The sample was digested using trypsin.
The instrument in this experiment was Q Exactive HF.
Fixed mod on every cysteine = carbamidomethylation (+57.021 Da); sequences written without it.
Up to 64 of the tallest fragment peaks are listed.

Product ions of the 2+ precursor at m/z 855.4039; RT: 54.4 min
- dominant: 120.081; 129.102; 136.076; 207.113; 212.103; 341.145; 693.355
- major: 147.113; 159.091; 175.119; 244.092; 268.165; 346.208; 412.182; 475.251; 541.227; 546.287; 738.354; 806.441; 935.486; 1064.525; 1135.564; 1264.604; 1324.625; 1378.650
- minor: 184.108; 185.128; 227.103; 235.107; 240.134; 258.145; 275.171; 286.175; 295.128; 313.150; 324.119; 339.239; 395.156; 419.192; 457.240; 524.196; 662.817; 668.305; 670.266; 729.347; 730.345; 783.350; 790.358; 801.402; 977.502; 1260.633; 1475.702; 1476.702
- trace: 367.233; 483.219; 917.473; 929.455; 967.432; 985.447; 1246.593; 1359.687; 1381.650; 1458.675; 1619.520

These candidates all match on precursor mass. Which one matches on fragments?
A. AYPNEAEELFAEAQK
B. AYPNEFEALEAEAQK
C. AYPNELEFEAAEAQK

The answer is A. Series b and y, matched ions: 15 for A, 11 for B and 11 for C.

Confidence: 0.99
Assigned peaks: {"120.081": "F immonium", "129.102": "y1-H2O+", "136.076": "Y immonium", "147.113": "y1+", "184.108": "int. PN-CO", "207.113": "a2+", "212.103": "int. PN", "235.107": "b2+", "244.092": "int. NE", "258.145": "y2-NH3+", "275.171": "y2+", "341.145": "int. PNE", "346.208": "y3+", "412.182": "int. PNEA", "419.192": "int. FAEA", "457.240": "y4-H2O+", "475.251": "y4+", "541.227": "int. PNEAE", "546.287": "y5+", "670.266": "int. PNEAEE", "693.355": "y6+", "729.347": "y13-H2O++", "738.354": "y13++", "806.441": "y7+", "917.473": "y8-H2O+", "935.486": "y8+", "1064.525": "y9+", "1135.564": "y10+", "1246.593": "y11-H2O+", "1264.604": "y11+", "1378.650": "y12+", "1458.675": "y13-NH3+", "1475.702": "y13+", "1476.702": "y13+ M+1"}